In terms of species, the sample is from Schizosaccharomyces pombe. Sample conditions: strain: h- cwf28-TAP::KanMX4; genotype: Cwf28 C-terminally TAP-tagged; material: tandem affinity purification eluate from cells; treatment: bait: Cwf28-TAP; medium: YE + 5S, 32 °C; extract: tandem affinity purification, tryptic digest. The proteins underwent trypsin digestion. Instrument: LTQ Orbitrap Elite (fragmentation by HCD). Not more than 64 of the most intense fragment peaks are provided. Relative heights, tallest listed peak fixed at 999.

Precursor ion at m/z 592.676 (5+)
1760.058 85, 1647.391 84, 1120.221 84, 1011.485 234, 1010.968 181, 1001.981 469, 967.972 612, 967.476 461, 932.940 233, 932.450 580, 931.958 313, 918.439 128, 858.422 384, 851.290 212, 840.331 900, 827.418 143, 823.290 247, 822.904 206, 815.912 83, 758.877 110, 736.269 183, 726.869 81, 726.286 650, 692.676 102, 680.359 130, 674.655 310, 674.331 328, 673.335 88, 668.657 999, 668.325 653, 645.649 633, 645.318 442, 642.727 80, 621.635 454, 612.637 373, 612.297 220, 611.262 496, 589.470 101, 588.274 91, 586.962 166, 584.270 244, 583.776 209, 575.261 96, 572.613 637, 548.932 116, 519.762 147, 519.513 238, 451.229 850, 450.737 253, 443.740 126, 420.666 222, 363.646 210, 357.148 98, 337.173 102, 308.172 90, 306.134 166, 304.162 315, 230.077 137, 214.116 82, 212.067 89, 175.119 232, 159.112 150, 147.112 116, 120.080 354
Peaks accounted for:
imm(F): 120.080
y1: 175.119
internal-VN: 214.116
internal-ND: 230.077
y2: 304.162
y4++: 306.134
b3: 308.172
b6++: 337.173
y5++: 363.646
y6++: 420.666
b8++: 450.737
y3: 451.229
b14+++: 548.932
b15+++: 572.613
y4: 611.262
b16+++: 621.635
b17+++: 645.318
b17+++ iso1: 645.649
b6: 673.335
b18+++: 674.331
y5: 726.286
b14++: 822.904
y6-NH3: 823.290
y6: 840.331
b15++: 858.422
b16++: 931.958
b17++: 967.476
b17++ iso1: 967.972
b18-H2O++: 1001.981
b18++: 1010.968
Proposed peptide: VAHVEHLNPYFHAEAFASVNDC[Carbamidomethyl]FER
Confidence: firm, 99%
Close rivals: none close
Monoisotopic mass: 2958.3508 Da
Matched intensity: 60%
Backbone bonds with an ion: 14 of 24
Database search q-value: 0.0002
Measured neutral mass: 2958.344 Da
Residues whose order the peaks leave open: V1-H3, V4-H6, L7-N8, P9-E14